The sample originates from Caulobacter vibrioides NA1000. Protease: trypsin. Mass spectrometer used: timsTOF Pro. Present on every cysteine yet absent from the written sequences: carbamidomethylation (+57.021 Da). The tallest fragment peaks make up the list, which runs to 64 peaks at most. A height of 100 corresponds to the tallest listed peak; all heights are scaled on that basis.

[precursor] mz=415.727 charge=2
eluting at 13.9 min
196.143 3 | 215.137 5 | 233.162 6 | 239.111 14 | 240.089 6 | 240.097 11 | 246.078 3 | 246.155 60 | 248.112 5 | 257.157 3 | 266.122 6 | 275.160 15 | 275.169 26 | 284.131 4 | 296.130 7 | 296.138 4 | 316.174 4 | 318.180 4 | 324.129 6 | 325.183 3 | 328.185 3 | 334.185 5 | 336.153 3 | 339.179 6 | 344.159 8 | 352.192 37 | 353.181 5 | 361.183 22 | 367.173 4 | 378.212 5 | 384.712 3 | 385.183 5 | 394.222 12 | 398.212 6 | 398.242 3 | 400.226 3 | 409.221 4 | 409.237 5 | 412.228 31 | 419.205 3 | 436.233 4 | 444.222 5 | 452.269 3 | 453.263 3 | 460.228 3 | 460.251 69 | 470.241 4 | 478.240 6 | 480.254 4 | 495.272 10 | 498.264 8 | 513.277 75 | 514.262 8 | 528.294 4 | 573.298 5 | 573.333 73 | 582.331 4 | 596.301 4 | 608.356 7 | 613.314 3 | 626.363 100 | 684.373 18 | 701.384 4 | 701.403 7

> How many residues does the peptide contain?
Residues: 8.

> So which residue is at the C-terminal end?
Lysine (K)

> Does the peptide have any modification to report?
No modification to report.

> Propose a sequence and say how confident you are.
GFLTHGAK, 95%

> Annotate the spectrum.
{"HGA internal": 266.122, "y3": 275.169, "b3": 318.180, "THGA internal": 367.173, "y7-H2O 2+": 378.212, "y4-H2O": 394.222, "LTHG internal": 409.221, "y4": 412.228, "y5-H2O": 495.272, "y5": 513.277, "y6-H2O": 608.356, "b6": 613.314, "y6": 626.363}